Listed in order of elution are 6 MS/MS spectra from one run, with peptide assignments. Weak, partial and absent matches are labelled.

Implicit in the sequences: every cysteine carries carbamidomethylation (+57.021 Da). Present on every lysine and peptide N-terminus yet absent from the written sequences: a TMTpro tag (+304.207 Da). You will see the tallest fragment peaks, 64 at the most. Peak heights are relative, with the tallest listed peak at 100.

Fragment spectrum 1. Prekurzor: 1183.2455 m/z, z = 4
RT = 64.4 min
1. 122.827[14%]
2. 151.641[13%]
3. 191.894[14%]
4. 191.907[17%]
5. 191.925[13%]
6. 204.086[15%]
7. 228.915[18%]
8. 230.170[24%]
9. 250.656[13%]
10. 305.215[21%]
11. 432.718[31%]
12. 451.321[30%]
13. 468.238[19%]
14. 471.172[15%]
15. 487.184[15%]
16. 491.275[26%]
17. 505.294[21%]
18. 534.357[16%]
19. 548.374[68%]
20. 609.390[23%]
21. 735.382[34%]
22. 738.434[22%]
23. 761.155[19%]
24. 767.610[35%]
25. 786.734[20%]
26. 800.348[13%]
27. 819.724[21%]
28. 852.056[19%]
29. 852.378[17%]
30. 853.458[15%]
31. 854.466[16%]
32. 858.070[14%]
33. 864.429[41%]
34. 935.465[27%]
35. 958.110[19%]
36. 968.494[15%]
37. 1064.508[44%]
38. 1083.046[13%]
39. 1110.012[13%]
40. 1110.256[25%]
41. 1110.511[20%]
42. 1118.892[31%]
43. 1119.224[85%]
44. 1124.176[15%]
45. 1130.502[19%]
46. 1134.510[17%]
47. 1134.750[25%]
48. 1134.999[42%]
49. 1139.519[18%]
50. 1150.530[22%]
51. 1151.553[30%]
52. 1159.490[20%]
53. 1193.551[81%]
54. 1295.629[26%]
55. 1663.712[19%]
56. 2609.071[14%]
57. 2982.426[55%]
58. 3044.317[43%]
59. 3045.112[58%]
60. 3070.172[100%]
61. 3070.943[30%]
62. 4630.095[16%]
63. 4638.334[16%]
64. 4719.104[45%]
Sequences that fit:
- AETEEAEEPEEDGEDNAS[Phospho]GS[Phospho]ASKHS[Phospho]PTEDDESAK | less likely, 30%
- AETEEAEEPEEDGEDNAS[Phospho]GSAS[Phospho]KHS[Phospho]PTEDDESAK | less likely, 25%
- AETEEAEEPEEDGEDNASGS[Phospho]AS[Phospho]KHS[Phospho]PTEDDESAK | less likely, 25%
- something unlisted | less likely, 20%
The site of the modification is ambiguous.
Marked peaks (best match): 451.321: y1 +K; 609.390: y3 +SA; 738.434: y4 +E; 853.458: y5 +D; 968.494: y6 +D; 1295.629: y9 +PTE; 800.348: y11(2+) +HS[Phospho]; 505.294: b2 +AE; 735.382: b4 +TE; 864.429: b5 +E; 935.465: b6 +A; 1064.508: b7 +E; 1193.551: b8 +E; 1663.712: b12; 471.172: internal-PEED; 305.215: cleaved tag

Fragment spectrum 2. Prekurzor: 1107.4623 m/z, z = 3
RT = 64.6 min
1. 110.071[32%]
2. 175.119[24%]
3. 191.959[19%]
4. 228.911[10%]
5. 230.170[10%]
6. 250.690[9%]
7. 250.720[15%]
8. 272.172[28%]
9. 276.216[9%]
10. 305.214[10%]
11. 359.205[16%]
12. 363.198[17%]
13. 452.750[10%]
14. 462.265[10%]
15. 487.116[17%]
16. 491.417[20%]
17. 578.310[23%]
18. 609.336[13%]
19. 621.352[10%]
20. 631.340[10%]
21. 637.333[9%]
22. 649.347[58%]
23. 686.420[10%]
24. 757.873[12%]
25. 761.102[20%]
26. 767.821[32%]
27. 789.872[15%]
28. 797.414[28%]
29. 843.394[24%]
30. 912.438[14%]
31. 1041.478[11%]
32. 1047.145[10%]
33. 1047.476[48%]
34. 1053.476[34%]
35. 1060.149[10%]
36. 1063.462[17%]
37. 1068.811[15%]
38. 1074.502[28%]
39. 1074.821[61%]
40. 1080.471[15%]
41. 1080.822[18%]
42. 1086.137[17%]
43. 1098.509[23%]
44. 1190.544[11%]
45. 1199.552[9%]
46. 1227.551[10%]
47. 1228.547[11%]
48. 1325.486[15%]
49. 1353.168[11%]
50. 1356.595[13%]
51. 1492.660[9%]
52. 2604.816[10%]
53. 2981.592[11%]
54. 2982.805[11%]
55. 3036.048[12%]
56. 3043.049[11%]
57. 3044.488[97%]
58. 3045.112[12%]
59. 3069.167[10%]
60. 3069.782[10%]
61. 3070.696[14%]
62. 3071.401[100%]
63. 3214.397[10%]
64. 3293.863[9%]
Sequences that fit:
- M[Oxidation]GGAIT[Phospho]AASCNHSSSMEEGEDSTFVTSR selected as M+1 | more likely than not, 65%
- M[Oxidation]GGAITAASCNHSS[Phospho]SMEEGEDSTFVTSR selected as M+1 | less likely, 10%
- M[Oxidation]GGAITAASCNHSSS[Phospho]MEEGEDSTFVTSR selected as M+1 | less likely, 10%
- something unlisted | less likely, 15%
The site of the modification is ambiguous.
Marked peaks (best match): 175.119: y1 +R; 363.198: y3 +TS; 462.265: y4 +V; 609.336: y5 +F; 797.414: y7 +ST; 912.438: y8 +D; 1041.478: y9 +E; 1098.509: y10 +G; 1227.551: y11 +E; 1356.595: y12 +E; 637.333: b4; 686.420: b5-CH4SO; 110.071: Imm-H; 305.214: cleaved tag; 1228.547: y11 13C

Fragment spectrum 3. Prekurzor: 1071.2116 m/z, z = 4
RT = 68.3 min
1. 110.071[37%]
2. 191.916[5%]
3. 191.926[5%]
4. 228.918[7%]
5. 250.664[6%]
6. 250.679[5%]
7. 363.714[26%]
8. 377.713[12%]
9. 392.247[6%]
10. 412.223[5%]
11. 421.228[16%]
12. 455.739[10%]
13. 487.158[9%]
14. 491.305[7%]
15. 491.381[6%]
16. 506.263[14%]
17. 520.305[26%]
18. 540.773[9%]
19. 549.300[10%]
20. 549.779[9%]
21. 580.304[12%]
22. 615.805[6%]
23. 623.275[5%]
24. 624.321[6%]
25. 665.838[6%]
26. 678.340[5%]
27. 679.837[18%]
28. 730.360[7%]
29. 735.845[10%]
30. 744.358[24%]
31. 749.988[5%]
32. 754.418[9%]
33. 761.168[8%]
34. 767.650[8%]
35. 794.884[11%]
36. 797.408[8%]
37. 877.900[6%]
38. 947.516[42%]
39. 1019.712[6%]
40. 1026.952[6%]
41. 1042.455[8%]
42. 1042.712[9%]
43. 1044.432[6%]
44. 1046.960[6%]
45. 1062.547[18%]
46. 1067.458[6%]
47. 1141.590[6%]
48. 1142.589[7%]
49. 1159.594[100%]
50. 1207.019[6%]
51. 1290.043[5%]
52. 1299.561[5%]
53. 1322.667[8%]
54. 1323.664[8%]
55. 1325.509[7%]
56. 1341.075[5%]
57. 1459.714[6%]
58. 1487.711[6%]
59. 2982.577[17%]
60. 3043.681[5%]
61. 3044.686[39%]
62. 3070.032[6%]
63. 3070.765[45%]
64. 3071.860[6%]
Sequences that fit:
- SQPHSSTSNQETS[Phospho]DSEM[Oxidation]EMEAEHYPN[Deamidated]GVLESVSTR | highly likely, 90%
Chemical formula: C164[13C]7H267N46[15N]2O74PS2
Share of listed intensity explained: 58%
Marked peaks: 549.300: y5; 678.340: y6 +E; 947.516: y9 +GVL; 1062.547: y10 +N[Deamidated]; 1159.594: y11 +P; 580.304: y11(2+); 1322.667: y12 +Y; 1459.714: y13 +H; 730.360: y13(2+); 392.247: b1 +S; 520.305: b2 +Q; 754.418: b4 +PH; 377.713: b4(2+); 421.228: b5(2+) +S; 615.805: b9(2+); 679.837: b10(2+) +Q; 1487.711: b11 +E; 744.358: b11(2+); 794.884: b12(2+) +T; 1141.590: y11-H2O; 412.223: b5-H2O(2+); 455.739: b6-H2O(2+); 506.263: b7-H2O(2+); 549.779: b8-H2O(2+); 735.845: b11-NH3(2+); 110.071: Imm-H; 1142.589: y11-H2O 13C; 1323.664: y12 13C

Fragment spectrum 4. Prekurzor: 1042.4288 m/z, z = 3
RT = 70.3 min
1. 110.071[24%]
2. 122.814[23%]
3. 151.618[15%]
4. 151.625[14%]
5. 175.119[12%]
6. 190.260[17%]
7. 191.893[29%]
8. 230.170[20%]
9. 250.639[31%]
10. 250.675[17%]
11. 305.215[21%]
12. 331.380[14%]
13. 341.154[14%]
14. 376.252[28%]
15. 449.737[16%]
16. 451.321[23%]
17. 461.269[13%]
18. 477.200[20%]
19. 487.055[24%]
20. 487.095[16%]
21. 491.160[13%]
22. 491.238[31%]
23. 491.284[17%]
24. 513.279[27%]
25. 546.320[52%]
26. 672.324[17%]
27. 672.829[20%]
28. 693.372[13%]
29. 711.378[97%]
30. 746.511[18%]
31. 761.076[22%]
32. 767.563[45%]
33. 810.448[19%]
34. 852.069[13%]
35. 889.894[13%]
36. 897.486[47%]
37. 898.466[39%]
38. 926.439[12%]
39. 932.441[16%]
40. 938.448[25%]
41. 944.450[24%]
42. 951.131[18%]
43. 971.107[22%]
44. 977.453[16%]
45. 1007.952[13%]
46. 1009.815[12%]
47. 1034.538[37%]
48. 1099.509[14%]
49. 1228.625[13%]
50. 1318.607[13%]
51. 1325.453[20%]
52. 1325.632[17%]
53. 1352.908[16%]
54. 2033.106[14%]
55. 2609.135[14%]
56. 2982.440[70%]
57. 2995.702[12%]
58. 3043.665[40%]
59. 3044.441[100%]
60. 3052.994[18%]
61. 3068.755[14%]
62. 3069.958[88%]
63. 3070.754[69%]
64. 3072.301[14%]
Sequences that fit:
- ATS[Phospho]PS[Phospho]S[Phospho]SVSGDFDDGHHSVPTPGPSR | less likely, 15%
- ATS[Phospho]PSS[Phospho]S[Phospho]VSGDFDDGHHSVPTPGPSR | less likely, 15%
- ATS[Phospho]PSS[Phospho]SVS[Phospho]GDFDDGHHSVPTPGPSR | less likely, 10%
- ATS[Phospho]PS[Phospho]SS[Phospho]VSGDFDDGHHSVPTPGPSR | less likely, 10%
- something unlisted | about even, 50%
The site of the modification is ambiguous.
Marked peaks (best match): 175.119: y1 +R; 513.279: y5; 711.378: y7 +PT; 810.448: y8 +V; 897.486: y9 +S; 1034.538: y10 +H; 1228.625: y12 +GH; 672.324: y13(2+) +D; 376.252: b1 +A; 693.372: y7-H2O; 1325.632: y13-H2O; 546.320: b3-H3PO4; 110.071: Imm-H; 305.215: cleaved tag; 672.829: y13(2+) 13C

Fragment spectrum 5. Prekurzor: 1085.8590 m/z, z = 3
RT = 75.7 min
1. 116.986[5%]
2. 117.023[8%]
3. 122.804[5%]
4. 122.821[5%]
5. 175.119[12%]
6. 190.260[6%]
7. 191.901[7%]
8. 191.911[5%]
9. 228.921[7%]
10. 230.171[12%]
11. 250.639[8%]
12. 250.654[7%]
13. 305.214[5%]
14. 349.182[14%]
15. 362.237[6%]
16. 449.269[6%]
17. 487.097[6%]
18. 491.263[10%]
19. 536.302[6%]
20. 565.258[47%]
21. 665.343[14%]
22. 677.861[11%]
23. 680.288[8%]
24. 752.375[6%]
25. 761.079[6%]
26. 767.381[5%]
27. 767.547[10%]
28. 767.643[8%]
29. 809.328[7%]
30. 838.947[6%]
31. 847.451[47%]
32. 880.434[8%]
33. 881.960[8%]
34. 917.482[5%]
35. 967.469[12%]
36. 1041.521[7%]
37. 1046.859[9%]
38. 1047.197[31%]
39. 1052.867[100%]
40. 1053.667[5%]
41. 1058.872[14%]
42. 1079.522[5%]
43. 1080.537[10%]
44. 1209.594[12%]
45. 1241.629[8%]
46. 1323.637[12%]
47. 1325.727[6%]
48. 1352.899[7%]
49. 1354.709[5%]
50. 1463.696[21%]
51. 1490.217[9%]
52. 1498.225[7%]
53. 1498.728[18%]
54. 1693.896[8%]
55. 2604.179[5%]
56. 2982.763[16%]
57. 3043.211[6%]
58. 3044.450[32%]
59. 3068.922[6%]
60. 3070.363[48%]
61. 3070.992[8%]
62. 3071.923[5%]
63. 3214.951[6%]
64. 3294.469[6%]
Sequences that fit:
- GSSESQSLENAS[Phospho]PEILKEDSESSR selected as M+1 | almost certain, 99%
Chemical formula: C118[13C]14H219N32[15N]4O56P
Share of listed intensity explained: 50%
Marked peaks: 175.119: y1 +R; 349.182: y3 +SS; 565.258: y5 +SE; 680.288: y6 +D; 809.328: y7 +E; 1241.629: y8 +K; 1354.709: y9 +L; 677.861: y9(2+); 1693.896: y12 +PEI; 847.451: y12(2+); 362.237: b1 +G; 449.269: b2 +S; 536.302: b3 +S; 665.343: b4 +E; 752.375: b5 +S; 880.434: b6 +Q; 967.469: b7 +S; 1209.594: b9 +LE; 1323.637: b10 +N; 881.960: y13-H3PO4(2+); 917.482: y14-H3PO4(2+); 1463.696: b12-H3PO4; 1052.867: p-H3PO4(3+); 1079.522: p-H2O(3+); 305.214: cleaved tag

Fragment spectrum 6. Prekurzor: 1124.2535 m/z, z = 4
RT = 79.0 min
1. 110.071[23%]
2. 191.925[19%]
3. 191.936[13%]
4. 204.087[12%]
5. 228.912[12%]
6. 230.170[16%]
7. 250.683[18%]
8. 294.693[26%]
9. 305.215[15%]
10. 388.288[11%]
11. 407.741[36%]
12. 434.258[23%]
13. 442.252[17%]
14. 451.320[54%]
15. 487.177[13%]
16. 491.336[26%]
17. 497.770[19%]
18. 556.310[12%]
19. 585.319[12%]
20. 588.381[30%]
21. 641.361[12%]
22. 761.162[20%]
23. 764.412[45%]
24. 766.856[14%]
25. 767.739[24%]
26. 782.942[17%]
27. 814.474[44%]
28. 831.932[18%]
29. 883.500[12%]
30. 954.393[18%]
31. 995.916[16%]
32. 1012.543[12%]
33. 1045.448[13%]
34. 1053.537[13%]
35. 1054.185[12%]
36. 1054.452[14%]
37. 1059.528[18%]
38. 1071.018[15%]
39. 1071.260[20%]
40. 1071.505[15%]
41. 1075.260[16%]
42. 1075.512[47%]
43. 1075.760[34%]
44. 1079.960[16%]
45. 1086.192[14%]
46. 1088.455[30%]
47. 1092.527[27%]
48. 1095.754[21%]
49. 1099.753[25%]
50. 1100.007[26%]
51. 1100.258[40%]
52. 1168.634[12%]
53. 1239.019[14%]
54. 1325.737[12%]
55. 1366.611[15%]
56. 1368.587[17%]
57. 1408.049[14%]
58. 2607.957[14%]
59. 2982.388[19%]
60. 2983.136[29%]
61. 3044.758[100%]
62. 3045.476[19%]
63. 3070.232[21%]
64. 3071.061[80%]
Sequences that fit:
- ETTQPETCDGHGCETVSPSNSATPVS[Phospho]LGVQ[Deamidated]S[Phospho]PEHK selected as M+1 | highly likely, 90%
Chemical formula: C167[13C]14H290N46[15N]4O74P2S2
Share of listed intensity explained: 29%
Marked peaks: 451.320: y1 +K; 588.381: y2 +H; 294.693: y2(2+); 814.474: y4 +PE; 407.741: y4(2+); 434.258: b1 +E; 764.412: b4 +TTQ; 1366.611: b9; 883.500: y5-H3PO4; 442.252: y5-H3PO4(2+); 1012.543: y6-H3PO4; 556.310: y7-H3PO4(2+); 1168.634: y8-H3PO4; 641.361: y9-H3PO4(2+); 995.916: b15-NH3(2+); 1045.448: b16-NH3(2+); 110.071: Imm-H; 305.215: cleaved tag

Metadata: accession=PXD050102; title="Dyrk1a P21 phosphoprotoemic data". Organism(s): Mus musculus. The study characterises knock-in mice carrying a human autism-linked Dyrk1a frameshift mutation (I48K) and tests whether early chronic lithium treatment rescues their phenotypes. Whole-brain phospho-proteomes were compared between wild-type and mutant mice, vehicle- or lithium-treated, at postnatal day 21. Only two fraction runs are deposited, so each run likely holds several conditions. Experimental condition: material: whole brain; time: postnatal day 21; extract: phosphopeptide immunoaffinity enrichment. The proteins had been digested by trypsin. Measured on Orbitrap Fusion (HCD).